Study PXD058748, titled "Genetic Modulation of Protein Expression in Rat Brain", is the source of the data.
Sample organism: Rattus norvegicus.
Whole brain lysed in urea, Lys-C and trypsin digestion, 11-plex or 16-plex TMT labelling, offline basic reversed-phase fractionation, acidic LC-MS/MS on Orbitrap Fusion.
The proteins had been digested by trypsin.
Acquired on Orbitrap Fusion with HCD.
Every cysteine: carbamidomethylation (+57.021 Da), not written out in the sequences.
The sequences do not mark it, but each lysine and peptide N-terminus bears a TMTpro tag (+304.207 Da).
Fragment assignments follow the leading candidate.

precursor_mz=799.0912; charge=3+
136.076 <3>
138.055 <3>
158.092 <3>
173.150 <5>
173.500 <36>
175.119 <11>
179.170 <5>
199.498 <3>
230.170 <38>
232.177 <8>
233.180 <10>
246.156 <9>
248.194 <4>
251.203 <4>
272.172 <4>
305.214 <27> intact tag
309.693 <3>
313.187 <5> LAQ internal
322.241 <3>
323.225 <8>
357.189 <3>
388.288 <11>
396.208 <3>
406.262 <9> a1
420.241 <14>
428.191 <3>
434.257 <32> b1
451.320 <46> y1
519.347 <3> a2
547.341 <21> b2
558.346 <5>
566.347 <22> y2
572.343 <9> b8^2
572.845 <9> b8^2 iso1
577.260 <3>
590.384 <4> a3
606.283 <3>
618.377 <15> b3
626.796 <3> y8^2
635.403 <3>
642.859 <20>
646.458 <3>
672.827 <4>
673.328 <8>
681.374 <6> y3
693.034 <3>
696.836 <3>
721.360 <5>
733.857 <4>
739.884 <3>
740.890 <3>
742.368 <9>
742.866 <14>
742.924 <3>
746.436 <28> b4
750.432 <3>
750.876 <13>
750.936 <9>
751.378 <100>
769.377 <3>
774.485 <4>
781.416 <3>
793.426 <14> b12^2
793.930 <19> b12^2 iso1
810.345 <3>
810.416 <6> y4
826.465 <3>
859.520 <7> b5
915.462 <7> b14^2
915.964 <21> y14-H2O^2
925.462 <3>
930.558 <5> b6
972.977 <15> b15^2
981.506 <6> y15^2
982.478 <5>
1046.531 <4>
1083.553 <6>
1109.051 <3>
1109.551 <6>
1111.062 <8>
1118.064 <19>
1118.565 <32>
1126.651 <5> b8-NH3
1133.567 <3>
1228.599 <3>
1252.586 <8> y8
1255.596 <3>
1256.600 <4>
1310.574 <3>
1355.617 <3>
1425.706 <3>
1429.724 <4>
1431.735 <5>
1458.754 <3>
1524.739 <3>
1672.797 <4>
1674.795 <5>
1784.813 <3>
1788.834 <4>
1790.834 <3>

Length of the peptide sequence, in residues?
Residue count: 16.

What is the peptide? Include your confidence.
ELAQIAGRPTEDEDDK (99%)

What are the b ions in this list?
b1, b2, b3, b4, b5, b6, b8, b12, b14 and b15.